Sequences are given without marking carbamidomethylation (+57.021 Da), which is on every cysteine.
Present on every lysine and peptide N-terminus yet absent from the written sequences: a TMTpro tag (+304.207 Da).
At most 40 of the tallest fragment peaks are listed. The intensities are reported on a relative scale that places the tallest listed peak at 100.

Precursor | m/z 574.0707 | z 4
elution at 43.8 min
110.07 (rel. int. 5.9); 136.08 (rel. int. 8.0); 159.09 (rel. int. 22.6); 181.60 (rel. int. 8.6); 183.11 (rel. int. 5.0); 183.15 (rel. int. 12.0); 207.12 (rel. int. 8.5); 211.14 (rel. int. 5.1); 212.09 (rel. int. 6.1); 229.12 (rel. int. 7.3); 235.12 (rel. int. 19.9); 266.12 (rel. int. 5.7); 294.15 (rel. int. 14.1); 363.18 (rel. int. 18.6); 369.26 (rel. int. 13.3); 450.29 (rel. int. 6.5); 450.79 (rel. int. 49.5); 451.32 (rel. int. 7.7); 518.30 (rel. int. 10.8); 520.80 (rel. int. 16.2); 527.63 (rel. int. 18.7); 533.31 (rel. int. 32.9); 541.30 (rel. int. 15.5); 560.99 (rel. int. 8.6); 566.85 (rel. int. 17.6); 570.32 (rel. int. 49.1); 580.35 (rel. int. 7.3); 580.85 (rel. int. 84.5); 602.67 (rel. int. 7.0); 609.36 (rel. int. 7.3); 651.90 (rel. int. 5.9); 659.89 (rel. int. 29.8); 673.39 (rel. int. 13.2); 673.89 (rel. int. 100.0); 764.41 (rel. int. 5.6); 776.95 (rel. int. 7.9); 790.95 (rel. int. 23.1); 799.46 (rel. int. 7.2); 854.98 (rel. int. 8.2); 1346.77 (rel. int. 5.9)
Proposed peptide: KYPYWPHQPIENL (confidence 0.95)
Chemical formula: C98[13C]14H163N21[15N]4O26; Theoretical neutral mass: 2292.2552 Da; Explained intensity: 67%; Cleavages seen: 7 of 12; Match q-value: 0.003; Protein's organism: Mus musculus; Observed mass: 2292.254 Da; Residues whose order the peaks leave open: P3-Y4, P6-H7, I10-L13
Matched peaks:
110.07 (rel. int. 5.9) Imm-H; 136.08 (rel. int. 8.0) Imm-Y; 159.09 (rel. int. 22.6) Imm-W; 181.60 (rel. int. 8.6) ?; 183.11 (rel. int. 5.0) ?; 183.15 (rel. int. 12.0) internal PI-CO; 207.12 (rel. int. 8.5) internal PH-CO; 211.14 (rel. int. 5.1) internal PI; 212.09 (rel. int. 6.1) ?; 229.12 (rel. int. 7.3) y2-NH3; 235.12 (rel. int. 19.9) internal PH; 266.12 (rel. int. 5.7) internal HQ; 294.15 (rel. int. 14.1) ?; 363.18 (rel. int. 18.6) internal PHQ; 369.26 (rel. int. 13.3) b1++; 450.29 (rel. int. 6.5) ?; 450.79 (rel. int. 49.5) b2++; 451.32 (rel. int. 7.7) ?; 518.30 (rel. int. 10.8) ?; 520.80 (rel. int. 16.2) ?; 527.63 (rel. int. 18.7) b7+++; 533.31 (rel. int. 32.9) ?; 541.30 (rel. int. 15.5) ?; 560.99 (rel. int. 8.6) ?; 566.85 (rel. int. 17.6) ?; 570.32 (rel. int. 49.1) b8+++; 580.35 (rel. int. 7.3) ?; 580.85 (rel. int. 84.5) b4++; 602.67 (rel. int. 7.0) b9+++; 609.36 (rel. int. 7.3) ?; 651.90 (rel. int. 5.9) ?; 659.89 (rel. int. 29.8) ?; 673.39 (rel. int. 13.2) ?; 673.89 (rel. int. 100.0) b5++; 764.41 (rel. int. 5.6) ?; 776.95 (rel. int. 7.9) ?; 790.95 (rel. int. 23.1) b7++; 799.46 (rel. int. 7.2) ?; 854.98 (rel. int. 8.2) b8++; 1346.77 (rel. int. 5.9) b5

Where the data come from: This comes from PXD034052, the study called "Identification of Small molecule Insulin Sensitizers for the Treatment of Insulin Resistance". organism=Mus musculus. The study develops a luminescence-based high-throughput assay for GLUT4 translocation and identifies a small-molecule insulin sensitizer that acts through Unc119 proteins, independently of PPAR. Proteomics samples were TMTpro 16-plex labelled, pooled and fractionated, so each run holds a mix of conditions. Experimental condition: multiplex: pooled TMTpro-16plex channels of mixed experimental conditions. Protein cleavage by trypsin. Acquired on Orbitrap Eclipse with HCD.